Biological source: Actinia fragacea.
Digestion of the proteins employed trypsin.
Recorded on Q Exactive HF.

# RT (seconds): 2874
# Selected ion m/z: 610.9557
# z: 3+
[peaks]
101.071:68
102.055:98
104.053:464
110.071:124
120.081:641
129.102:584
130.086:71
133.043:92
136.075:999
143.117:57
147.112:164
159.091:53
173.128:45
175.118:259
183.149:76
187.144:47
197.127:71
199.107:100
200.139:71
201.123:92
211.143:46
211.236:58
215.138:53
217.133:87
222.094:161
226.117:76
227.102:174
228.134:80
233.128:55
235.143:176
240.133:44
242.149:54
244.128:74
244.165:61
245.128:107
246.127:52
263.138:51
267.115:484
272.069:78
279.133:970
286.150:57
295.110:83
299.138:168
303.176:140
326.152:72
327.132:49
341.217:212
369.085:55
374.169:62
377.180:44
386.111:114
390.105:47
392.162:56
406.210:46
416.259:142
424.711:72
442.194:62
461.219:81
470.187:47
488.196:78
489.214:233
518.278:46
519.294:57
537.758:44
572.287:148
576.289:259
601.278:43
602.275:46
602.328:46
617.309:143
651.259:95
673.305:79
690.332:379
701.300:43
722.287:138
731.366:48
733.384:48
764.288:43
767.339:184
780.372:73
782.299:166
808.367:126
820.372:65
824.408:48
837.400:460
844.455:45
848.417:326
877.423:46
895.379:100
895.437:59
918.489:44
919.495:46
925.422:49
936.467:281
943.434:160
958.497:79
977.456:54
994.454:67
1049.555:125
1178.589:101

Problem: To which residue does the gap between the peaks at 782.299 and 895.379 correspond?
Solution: The residue mass of leucine or isoleucine (L/I) is 113.084, which matches the gap of 113.080.

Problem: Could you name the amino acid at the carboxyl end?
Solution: Arginine, symbol R.

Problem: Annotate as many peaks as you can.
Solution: y1 at 175.118, y2 at 303.176, y3 at 416.259, y4 at 576.289, y5 at 690.332, y6 at 837.400, y7 at 936.467, y8 at 1049.555, y9 at 1178.589, b2 at 295.110, b5++ at 327.132, b6 at 782.299, b7 at 895.379, b8 at 994.454, y2-NH3 at 286.150, y5-NH3 at 673.305, y6-NH3 at 820.372, b6-H2O at 764.288, b8-NH3++ at 489.214, a2 at 267.115, internal IQ at 242.149, internal DK at 244.128, internal DDKE at 488.196, Imm-Q at 101.071, Imm-E at 102.055, Imm-M at 104.053, Imm-F at 120.081, Imm-C(cam) at 133.043, Imm-Y at 136.075

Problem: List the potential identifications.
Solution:
* MYDDKEIVFNC[Carbamidomethyl]IQR	99%

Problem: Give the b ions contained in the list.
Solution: b2, b5, b6, b7 and b8.

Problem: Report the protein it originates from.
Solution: Glutathione S-transferase 3, mitochondrial (LOC116302915, A0A6P8IMW3, Actinia tenebrosa), residues 45 to 58.